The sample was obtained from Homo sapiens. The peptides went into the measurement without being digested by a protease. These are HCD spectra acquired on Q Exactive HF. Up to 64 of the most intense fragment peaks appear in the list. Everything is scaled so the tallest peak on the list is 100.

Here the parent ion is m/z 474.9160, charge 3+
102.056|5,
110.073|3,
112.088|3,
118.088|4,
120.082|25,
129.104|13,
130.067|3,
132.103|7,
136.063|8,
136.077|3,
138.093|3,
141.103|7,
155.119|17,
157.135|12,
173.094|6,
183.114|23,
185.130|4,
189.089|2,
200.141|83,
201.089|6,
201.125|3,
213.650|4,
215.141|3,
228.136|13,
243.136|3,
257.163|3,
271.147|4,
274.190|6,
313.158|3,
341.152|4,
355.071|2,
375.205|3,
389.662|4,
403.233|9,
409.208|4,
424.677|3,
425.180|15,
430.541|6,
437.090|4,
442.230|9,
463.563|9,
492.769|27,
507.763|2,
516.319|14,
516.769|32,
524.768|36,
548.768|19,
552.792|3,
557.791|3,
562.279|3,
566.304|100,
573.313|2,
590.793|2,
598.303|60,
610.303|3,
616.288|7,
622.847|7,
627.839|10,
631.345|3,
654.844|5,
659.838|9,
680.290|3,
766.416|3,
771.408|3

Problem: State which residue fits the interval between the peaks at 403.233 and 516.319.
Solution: For a gap of 113.086, the match is leucine or isoleucine (L/I), with residue mass 113.084.

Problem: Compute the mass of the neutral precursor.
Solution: 1421.726 Da. Working: subtract the proton mass 1.00728 from the m/z, then multiply by 3.

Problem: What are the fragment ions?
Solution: 118.088 is y1, 274.190 is y2, 403.233 is y3, 516.319 is y4, 631.345 is y5, 524.768 is y9²⁺, 598.303 is y10²⁺, 654.844 is y11²⁺, 228.136 is b2, 375.205 is b3, 257.163 is y2-NH3, 771.408 is y7-CH4SO, 492.769 is y9-CH4SO²⁺, 566.304 is y10-CH4SO²⁺, 622.847 is y11-CH4SO²⁺, 200.141 is a2, 102.056 is Imm-E, 112.088 is Imm-R-NH3, 120.082 is Imm-F

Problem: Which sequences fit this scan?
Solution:
* NLFGRGM[Oxidation]DIERV, confident, 99%

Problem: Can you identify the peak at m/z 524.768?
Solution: What appears at m/z 524.768 is y9²⁺, namely the last 9 residues (GRGMDIERV), charge 2+.

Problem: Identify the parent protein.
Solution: ATP-dependent RNA helicase DDX39A (DDX39A, O00148), residues 344 to 355; the same sequence is also encoded elsewhere (other genes: 1).

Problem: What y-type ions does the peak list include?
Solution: y1, y2, y3, y4, y5, y9, y10 and y11.

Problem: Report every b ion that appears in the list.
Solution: b2 and b3.